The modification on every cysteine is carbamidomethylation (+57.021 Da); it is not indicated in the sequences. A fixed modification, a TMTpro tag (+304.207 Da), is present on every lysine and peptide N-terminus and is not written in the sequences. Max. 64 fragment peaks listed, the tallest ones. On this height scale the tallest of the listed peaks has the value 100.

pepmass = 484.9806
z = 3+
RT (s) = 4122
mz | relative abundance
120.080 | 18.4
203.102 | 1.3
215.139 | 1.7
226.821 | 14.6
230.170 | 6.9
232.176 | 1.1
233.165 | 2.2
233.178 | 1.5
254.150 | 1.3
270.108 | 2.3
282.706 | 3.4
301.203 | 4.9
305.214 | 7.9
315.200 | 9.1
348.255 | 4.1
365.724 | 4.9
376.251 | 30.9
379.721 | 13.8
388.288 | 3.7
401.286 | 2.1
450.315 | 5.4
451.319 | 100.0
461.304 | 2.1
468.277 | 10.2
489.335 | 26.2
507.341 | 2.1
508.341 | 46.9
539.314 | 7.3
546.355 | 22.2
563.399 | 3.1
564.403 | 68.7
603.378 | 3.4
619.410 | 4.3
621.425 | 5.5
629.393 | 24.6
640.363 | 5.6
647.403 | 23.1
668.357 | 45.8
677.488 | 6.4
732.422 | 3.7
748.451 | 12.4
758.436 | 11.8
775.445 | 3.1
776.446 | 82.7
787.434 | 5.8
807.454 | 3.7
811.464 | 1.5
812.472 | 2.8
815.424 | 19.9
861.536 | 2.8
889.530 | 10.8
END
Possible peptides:
1. AIGTEILK (prob. 99%)
PTMs: only the fixed ones
Mass error: -0.6 ppm
Backbone bonds with an ion: 7 of 7
Taxon: Bdellovibrio bacteriovorus
Neutral mass: 1451.920 Da
Labelled peaks: 451.319 is y_1 +K, 564.403 is y_2 +L, 282.706 is y_2++, 677.488 is y_3 +I, 376.251 is b_1 +A, 489.335 is b_2 +I, 546.355 is b_3 +G, 647.403 is b_4 +T, 776.446 is b_5 +E, 889.530 is b_6 +I, 629.393 is b_4-H2O, 758.436 is b_5-H2O, 348.255 is a_1, 619.410 is a_4, 748.451 is a_5, 861.536 is a_6, 305.214 is intact tag

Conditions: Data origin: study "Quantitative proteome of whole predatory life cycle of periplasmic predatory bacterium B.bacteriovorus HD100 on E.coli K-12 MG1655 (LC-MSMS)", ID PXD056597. Sample source (organism): Bdellovibrio bacteriovorus HD100. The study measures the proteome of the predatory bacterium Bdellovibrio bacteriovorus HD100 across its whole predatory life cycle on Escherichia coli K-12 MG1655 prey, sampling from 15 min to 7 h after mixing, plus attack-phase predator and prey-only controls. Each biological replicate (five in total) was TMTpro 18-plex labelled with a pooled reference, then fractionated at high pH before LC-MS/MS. Sample details: strain: HD100 and K-12 MG1655; material: cell pellet; genotype: wild type; medium: Ca/HEPES buffer. Digested with trypsin. For these measurements the instrument was Orbitrap Fusion Lumos.